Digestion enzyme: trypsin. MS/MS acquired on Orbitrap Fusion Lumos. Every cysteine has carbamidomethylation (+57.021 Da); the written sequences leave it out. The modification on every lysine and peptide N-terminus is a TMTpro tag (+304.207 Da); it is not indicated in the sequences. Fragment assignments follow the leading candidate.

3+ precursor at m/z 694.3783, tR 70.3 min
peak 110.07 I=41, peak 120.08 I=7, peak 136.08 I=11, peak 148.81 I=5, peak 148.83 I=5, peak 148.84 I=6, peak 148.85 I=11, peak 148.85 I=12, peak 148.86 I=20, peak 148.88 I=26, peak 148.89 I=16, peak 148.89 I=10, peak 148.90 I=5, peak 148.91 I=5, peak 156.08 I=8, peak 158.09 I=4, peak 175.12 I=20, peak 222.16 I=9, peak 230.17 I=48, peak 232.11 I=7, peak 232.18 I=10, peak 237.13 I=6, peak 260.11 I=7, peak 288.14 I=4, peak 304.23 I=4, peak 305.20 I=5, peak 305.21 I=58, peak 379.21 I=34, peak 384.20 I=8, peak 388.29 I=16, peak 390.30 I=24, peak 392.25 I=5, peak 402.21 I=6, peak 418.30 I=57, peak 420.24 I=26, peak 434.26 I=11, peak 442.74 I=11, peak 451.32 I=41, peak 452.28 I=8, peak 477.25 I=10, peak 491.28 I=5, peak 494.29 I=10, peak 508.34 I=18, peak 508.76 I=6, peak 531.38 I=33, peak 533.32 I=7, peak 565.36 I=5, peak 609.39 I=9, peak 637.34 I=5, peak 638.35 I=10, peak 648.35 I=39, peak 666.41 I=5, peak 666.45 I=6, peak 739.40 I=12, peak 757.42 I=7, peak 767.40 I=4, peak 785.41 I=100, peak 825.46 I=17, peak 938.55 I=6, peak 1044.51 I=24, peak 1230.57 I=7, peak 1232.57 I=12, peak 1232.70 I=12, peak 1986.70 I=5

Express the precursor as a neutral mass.
Take the m/z, subtract 1.00728, multiply what remains by 3, and you get 2080.113 Da.

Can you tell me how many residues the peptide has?
The peptide has 13 residues.

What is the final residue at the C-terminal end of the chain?
K (lysine).

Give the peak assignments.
[(451.32, "y1 +K"), (508.34, "y2 +G"), (609.39, "y3 +T"), (305.20, "y3²⁺"), (825.46, "y5 +SE"), (938.55, "y6 +I"), (420.24, "b1 +D"), (533.32, "b2 +L"), (648.35, "b3 +N(deam)"), (785.41, "b4 +H"), (442.74, "b5²⁺ +V"), (1044.51, "b6 +C"), (767.40, "b4-H2O"), (384.20, "b4-H2O²⁺"), (392.25, "a1"), (757.42, "a4"), (110.07, "H immonium"), (305.21, "tag ion")]

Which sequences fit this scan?
DLN(deam)HVCVISETGK (confident, 99%)

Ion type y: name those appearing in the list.
y1, y2, y3, y5 and y6.

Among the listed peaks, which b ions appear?
b1, b2, b3, b4, b5 and b6.

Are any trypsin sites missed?
None present.

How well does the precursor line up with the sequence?
The calculated m/z equals 694.3779; accordingly, the error equals +0.5 ppm.